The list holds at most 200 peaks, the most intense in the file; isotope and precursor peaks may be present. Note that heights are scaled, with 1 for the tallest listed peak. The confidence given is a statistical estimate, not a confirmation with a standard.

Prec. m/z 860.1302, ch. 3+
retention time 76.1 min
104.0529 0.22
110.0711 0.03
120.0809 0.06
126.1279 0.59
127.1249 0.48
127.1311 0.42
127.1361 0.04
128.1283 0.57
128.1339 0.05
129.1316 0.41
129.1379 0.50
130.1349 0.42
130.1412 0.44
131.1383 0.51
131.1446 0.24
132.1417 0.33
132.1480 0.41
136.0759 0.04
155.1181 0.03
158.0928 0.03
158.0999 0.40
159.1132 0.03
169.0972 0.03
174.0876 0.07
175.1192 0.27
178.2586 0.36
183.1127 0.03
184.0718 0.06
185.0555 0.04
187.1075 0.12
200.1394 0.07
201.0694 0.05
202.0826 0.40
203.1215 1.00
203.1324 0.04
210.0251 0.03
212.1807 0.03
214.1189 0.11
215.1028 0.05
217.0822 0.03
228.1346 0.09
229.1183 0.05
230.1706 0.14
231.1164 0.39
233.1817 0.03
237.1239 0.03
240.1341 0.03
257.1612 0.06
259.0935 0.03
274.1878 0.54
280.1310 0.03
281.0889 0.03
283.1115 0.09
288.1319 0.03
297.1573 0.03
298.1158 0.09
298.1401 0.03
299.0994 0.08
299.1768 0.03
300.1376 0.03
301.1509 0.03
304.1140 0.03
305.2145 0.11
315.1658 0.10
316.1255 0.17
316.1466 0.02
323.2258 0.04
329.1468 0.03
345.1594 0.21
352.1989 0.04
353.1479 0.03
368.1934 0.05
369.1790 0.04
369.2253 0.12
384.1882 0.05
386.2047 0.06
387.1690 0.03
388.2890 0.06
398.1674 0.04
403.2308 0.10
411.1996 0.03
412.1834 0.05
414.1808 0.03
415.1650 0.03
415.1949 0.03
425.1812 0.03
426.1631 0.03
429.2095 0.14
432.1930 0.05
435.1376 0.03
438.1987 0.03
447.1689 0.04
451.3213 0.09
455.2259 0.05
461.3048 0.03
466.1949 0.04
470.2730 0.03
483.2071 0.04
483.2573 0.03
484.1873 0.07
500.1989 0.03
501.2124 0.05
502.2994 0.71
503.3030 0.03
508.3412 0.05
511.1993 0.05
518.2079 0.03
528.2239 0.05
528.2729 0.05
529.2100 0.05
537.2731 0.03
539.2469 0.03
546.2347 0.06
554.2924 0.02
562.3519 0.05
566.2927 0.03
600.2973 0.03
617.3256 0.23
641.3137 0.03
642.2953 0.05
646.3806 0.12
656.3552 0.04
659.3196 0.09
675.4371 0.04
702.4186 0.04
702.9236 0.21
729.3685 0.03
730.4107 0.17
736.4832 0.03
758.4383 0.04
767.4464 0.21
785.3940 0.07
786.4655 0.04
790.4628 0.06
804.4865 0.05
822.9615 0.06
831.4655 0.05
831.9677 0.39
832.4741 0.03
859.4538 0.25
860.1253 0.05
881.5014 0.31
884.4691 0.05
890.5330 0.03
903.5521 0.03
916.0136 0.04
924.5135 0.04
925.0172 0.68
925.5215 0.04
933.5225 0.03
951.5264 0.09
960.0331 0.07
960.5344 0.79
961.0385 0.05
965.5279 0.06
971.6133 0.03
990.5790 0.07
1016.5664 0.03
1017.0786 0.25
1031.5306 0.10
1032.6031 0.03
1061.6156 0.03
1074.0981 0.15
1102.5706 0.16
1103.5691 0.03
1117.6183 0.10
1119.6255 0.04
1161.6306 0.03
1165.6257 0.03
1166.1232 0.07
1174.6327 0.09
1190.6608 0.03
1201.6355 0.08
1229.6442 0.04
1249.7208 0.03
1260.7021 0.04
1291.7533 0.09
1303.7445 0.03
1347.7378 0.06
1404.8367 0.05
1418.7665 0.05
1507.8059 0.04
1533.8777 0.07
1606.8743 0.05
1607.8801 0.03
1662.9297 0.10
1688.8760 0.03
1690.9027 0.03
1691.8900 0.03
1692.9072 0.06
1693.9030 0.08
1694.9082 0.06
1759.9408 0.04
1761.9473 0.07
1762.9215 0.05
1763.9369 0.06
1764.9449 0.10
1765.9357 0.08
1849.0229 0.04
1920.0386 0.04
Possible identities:
#1 MVNSNLASVEELK(tmtpro)EIDVEVR - 0.99
Modified residues: a TMTpro tag on K13 | Chemical formula: C104[13C]7H189N27[15N]2O38S | Bonds covered: 17 of 19 | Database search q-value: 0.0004 | Species: Mus musculus | Neutral mass: 2577.369 Da | Order not fixed by the main ion series: M1-V2, K13-E14
Peak annotations: 104.05 imm(M) | 126.13 reporter | 127.12 reporter | 127.13 reporter | 127.14 reporter | 128.13 reporter | 128.13 reporter | 129.13 reporter | 129.14 reporter | 130.13 reporter | 130.14 reporter | 131.14 reporter | 131.14 reporter | 132.14 reporter | 132.15 reporter | 158.09 y1-NH3 | 159.11 int(SV-CO) | 169.10 int(SV-H2O) | 174.09 int(NS-CO) | 175.12 y1 | 184.07 int(NS-H2O) | 187.11 int(SV) | 200.14 int(NL-CO) | 202.08 int(NS) | 203.12 a2 | 214.12 int(VN) | 215.10 int(DV) | 228.13 int(NL) | 229.12 int(VE) | 231.12 b2 | 257.16 y2-NH3 | 259.09 int(EE) | 274.19 y2 | 297.16 int(SNL-H2O) | 298.12 int(NSN-H2O) | 301.15 int(VNS) | 305.21 whole tag | 315.17 int(SNL) | 316.13 int(NSN) | 345.16 b3 | 386.20 y3-NH3 | 403.23 y3 | 414.18 b4-H2O | 415.17 b4-NH3 | 415.19 int(VNSN) | 429.21 int(NSNL) | 432.19 b4 | 502.30 y4 | 503.30 y4+i | 528.22 b5-H2O | 529.21 b5-NH3 | 546.23 b5 | 562.35 int(K(tmtpro)E) | 600.30 y5-NH3 | 617.33 y5 | 641.31 b6-H2O | 642.30 b6-NH3 | 646.38 y8^2 | 659.32 b6 | 675.44 int(ELK(tmtpro)) | 702.92 y9^2 | 730.41 y6 | 758.44 y10-H2O^2 | 767.45 y10^2 | 790.46 int(K(tmtpro)EID) | 822.96 y11-H2O^2 | 831.97 y11^2 | 832.47 y11^2+i | 860.13 parent^3 | 881.50 y12^2 | 916.01 y13-H2O^2 | 925.02 y13^2 | 925.52 y13^2+i | 951.53 y14-H2O^2 | 960.53 y14^2 | 961.04 y14^2+i | 1017.08 y15^2 | 1074.10 y16^2 | 1117.62 y17^2 | 1165.63 y18-H2O^2 | 1166.12 y18-NH3^2 | 1174.63 y18^2 | 1291.75 y8 | 1404.84 y9 | 1533.88 y10 | 1662.93 y11 | 1849.02 y13

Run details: Taxonomy: Mus musculus. Sample details: material: heart. Digestion protease: trypsin. Fragmentation was carried out by HCD, with Orbitrap Fusion Lumos as the instrument.